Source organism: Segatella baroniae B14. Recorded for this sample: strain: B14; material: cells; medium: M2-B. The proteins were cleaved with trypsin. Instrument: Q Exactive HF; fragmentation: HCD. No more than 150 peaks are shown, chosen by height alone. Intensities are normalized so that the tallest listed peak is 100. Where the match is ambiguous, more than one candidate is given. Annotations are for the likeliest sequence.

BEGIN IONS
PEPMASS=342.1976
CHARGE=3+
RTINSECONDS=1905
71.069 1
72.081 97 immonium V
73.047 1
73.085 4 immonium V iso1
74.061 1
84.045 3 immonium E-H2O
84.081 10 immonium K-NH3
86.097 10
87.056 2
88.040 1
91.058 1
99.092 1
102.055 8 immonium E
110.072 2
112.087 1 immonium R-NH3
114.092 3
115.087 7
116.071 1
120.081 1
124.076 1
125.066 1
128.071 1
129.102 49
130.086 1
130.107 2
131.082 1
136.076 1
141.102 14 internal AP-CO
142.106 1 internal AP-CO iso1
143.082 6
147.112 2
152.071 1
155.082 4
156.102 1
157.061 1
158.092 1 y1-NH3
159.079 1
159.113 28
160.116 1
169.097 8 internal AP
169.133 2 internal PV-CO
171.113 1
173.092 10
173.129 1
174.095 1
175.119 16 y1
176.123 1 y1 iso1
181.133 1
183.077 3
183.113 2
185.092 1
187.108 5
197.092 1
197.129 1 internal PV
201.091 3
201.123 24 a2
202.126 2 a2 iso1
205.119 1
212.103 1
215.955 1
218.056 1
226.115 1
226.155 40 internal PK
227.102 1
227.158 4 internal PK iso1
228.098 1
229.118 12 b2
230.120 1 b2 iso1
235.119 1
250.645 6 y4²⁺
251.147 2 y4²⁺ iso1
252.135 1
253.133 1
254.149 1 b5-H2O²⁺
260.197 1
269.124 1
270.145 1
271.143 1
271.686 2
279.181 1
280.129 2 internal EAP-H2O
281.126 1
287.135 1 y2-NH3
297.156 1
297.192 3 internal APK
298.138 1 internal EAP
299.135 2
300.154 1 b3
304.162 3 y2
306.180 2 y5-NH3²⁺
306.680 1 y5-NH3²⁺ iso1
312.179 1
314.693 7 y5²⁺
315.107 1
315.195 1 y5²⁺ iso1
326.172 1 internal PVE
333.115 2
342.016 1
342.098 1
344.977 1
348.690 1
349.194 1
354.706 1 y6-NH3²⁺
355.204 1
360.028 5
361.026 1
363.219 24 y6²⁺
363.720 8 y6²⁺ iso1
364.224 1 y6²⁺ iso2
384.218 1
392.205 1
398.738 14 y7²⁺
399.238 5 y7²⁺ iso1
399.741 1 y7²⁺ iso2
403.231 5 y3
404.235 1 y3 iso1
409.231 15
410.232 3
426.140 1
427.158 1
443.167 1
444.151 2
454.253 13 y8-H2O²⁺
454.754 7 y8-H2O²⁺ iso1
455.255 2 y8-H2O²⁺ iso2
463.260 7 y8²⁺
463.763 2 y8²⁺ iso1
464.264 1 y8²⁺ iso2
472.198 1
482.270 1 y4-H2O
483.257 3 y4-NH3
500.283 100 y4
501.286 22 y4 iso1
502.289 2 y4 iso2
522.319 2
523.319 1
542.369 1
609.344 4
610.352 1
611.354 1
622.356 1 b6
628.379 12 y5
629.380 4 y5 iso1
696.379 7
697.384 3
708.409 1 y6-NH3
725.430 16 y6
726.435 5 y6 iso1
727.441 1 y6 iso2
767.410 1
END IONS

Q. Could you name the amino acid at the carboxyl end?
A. Arginine (R).

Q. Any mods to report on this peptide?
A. No modifications to list.

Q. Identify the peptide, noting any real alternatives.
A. VEAPKPVER
P(correct): 99%

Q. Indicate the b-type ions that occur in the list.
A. b2, b3 and b6.

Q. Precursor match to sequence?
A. Calculated m/z: 342.1977; error: -0.3 ppm.